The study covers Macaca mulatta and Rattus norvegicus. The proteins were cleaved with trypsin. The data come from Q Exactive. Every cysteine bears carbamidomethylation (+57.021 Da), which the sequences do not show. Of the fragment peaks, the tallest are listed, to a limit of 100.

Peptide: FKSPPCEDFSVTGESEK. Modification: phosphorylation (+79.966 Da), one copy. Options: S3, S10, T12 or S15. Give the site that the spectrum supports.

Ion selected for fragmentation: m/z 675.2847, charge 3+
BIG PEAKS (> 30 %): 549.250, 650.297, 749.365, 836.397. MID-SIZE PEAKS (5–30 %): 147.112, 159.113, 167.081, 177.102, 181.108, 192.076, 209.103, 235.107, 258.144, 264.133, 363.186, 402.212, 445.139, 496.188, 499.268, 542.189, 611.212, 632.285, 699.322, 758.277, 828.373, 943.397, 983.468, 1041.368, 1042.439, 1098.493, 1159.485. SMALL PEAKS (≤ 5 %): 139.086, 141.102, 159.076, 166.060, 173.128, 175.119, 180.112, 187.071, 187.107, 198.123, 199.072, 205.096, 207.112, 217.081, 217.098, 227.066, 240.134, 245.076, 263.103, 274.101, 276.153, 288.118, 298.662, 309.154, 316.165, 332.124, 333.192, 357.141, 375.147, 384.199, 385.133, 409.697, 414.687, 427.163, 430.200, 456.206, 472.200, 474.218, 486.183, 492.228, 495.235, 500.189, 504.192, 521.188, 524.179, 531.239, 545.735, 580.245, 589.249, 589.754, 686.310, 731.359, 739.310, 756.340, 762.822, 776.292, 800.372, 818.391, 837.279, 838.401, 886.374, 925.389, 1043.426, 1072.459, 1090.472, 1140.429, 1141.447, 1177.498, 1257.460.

The site is S3, that is, FKS[Phospho]PPCEDFSVTGESEK. Judged by y8 at 836.397, y9 at 983.468 and b8 at 1041.368, the fit is to S3 and not to S10. The ion evidence from y6 at 650.297, y7 at 749.365 and y8 at 836.397 matches a modified S3 and not a modification on T12. Fits S3, not S15: y5 at 549.250, y6 at 650.297 and y8 at 836.397.

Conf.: 0.99
Peak annotations:
y1: 147.112
TG internal: 159.076
SV-CO internal: 159.113
GE internal: 187.071
SV internal: 187.107
ES-H2O internal: 199.072
FS-CO internal: 207.112
ES internal: 217.081
FS-H2O internal: 217.098
ED-H2O internal: 227.066
FS internal: 235.107
ED internal: 245.076
y2-H2O: 258.144
DF internal: 263.103
GES internal: 274.101
y2: 276.153
TGE internal: 288.118
y3: 363.186
TGES internal: 375.147
y8-H2O^2+: 409.697
b7-H3PO4^2+: 414.687
b8-H3PO4^2+: 472.200
y4-H2O: 474.218
y4: 492.228
b8^2+: 521.188
y5-H2O: 531.239
b9-H3PO4^2+: 545.735
y5: 549.250
b10-H3PO4^2+: 589.249
y6-H2O: 632.285
y6: 650.297
b6-H3PO4: 699.322
y7-H2O: 731.359
y7: 749.365
y8-H2O: 818.391
b7-H3PO4: 828.373
y8: 836.397
b8-H3PO4: 943.397
y9: 983.468
b8: 1041.368
b9-H3PO4: 1090.472
y10: 1098.493
b10-H3PO4: 1177.498
b10-H2O: 1257.460